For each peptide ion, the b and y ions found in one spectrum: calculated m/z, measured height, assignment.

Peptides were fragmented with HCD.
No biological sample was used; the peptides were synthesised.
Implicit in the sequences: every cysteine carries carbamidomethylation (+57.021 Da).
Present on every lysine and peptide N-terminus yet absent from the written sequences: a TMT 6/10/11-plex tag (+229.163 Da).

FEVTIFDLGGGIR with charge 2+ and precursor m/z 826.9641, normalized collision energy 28
[175.119,12%] [y1+];[377.239,19%] [b1+];[402.246,2%] [y4+]
[459.267,3%] [y5+];[506.281,24%] [b2+];[572.352,100%] [y6+]
[605.350,18%] [b3+];[687.378,4%] [y7+];[706.397,8%] [b4+]
[819.481,13%] [b5+];[834.447,10%] [y8+];[947.531,4%] [y9+]
[1048.579,10%] [y10+];[1081.577,44%] [b7+];[1147.647,9%] [y11+]
[1194.661,3%] [b8+];[1276.690,8%] [y12+]

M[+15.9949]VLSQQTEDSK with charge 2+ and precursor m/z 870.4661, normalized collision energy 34
[376.276,15%] [y1+];[377.206,24%] [b1+];[463.308,100%] [y2+]
[476.274,15%] [b2+];[578.335,17%] [y3+];[589.358,13%] [b3+]
[676.390,5%] [b4+];[707.377,10%] [y4+];[804.449,4%] [b5+]
[808.425,20%] [y5+];[932.507,3%] [b6+];[936.484,11%] [y6+]
[1033.555,2%] [b7+];[1064.542,7%] [y7+];[1151.574,20%] [y8+]
[1162.598,2%] [b8+];[1264.658,11%] [y9+];[1277.625,6%] [b9+]
[1363.727,7%] [y10+]

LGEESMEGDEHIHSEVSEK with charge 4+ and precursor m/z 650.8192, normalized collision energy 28
[296.679,7%] [y3++];[343.254,4%] [b1+];[346.213,5%] [y4++]
[376.276,39%] [y1+];[400.276,4%] [b2+];[454.250,2%] [y6++]
[505.318,32%] [y2+];[513.593,2%] [y11+++];[522.780,7%] [y7++]
[529.318,21%] [b3+];[532.600,14%] [y12+++];[565.261,7%] [b13+++]
[575.615,11%] [y13+++];[579.322,5%] [y8++];[592.350,100%] [y3+]
[594.272,11%] [b14+++];[619.295,11%] [y14+++];[637.286,64%] [b15+++]
[647.851,14%] [y9++];[658.361,46%] [b4+];[670.309,38%] [b16+++]
[691.419,29%] [y4+];[699.320,12%] [b17+++];[712.373,14%] [y10++]
[722.317,9%] [b11++];[742.334,5%] [b18+++];[745.393,84%] [b5+]
[769.886,12%] [y11++];[778.859,7%] [b12++];[798.397,86%] [y12++]
[820.461,5%] [y5+];[847.388,12%] [b13++];[862.918,59%] [y13++]
[876.433,32%] [b6+];[890.904,4%] [b14++];[907.493,11%] [y6+]
[928.438,14%] [y14++];[955.425,16%] [b15++];[971.954,5%] [y15++]
[1004.960,7%] [b16++];[1005.476,12%] [b7+];[1044.552,11%] [y7+]
[1157.636,2%] [y8+];[1177.524,4%] [b9+];[1306.567,2%] [b10+]

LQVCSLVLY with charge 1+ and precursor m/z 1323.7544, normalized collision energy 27
[343.254,3%] [b1+];[471.313,11%] [b2+];[570.381,15%] [b3+]
[730.412,13%] [b4+];[817.444,17%] [b5+];[930.528,54%] [b6+]
[1029.596,100%] [b7+];[1142.681,72%] [b8+]

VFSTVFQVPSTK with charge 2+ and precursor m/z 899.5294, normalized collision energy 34
[329.239,27%] [b1+];[376.276,13%] [y1+];[476.307,13%] [b2+]
[477.323,8%] [y2+];[563.339,9%] [b3+];[564.355,4%] [y3+]
[661.408,100%] [y4+];[664.387,18%] [b4+];[760.477,16%] [y5+]
[763.455,24%] [b5+];[888.535,9%] [y6+];[910.524,15%] [b6+]
[1035.604,17%] [y7+];[1038.582,26%] [b7+];[1134.672,5%] [y8+]
[1137.651,24%] [b8+];[1235.720,3%] [y9+];[1322.752,4%] [y10+]
[1469.820,4%] [y11+]

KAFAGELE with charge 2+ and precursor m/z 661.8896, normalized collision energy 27
[148.060,4%] [y1+];[261.145,10%] [y2+];[438.789,15%] [b4++]
[467.300,8%] [b5++];[531.821,100%] [b6++];[587.428,4%] [b1+]
[588.363,73%] [b7++];[658.465,3%] [b2+];[805.534,2%] [b3+]
[876.571,2%] [b4+];[933.592,1%] [b5+];[1062.635,5%] [b6+]

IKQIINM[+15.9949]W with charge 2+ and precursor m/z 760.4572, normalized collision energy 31
[205.097,4%] [y1+];[343.254,8%] [b1+];[352.133,9%] [y2+]
[466.175,9%] [y3+];[471.331,41%] [b4++];[527.873,47%] [b5++]
[579.260,1%] [y4+];[584.895,100%] [b6++];[658.412,46%] [b7++]
[700.512,8%] [b2+];[828.571,16%] [b3+];[941.655,28%] [b4+]
[1054.739,27%] [b5+];[1168.782,17%] [b6+];[1177.660,4%] [y7+]

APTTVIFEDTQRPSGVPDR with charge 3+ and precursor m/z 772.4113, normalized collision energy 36
[175.119,100%] [y1+];[290.146,2%] [y2+];[301.207,73%] [b1+]
[364.190,2%] [y7++];[387.199,19%] [y3+];[398.260,2%] [b2+]
[442.241,3%] [y8++];[486.267,3%] [y4+];[499.308,4%] [b3+]
[506.270,3%] [y9++];[543.289,6%] [y5+];[556.794,74%] [y10++]
[600.355,21%] [b4+];[614.307,20%] [y11++];[678.829,3%] [y12++]
[699.424,39%] [b5+];[727.373,51%] [y7+];[752.363,7%] [y13++]
[794.930,16%] [b12++];[808.905,9%] [y14++];[812.508,27%] [b6+]
[858.439,7%] [y15++];[886.973,3%] [b14++];[908.963,7%] [y16++]
[915.483,12%] [b15++];[959.576,7%] [b7+];[965.018,18%] [b16++]
[1008.013,83%] [y18++];[1071.057,50%] [b18++];[1088.619,10%] [b8+]
[1112.581,6%] [y10+];[1203.646,24%] [b9+]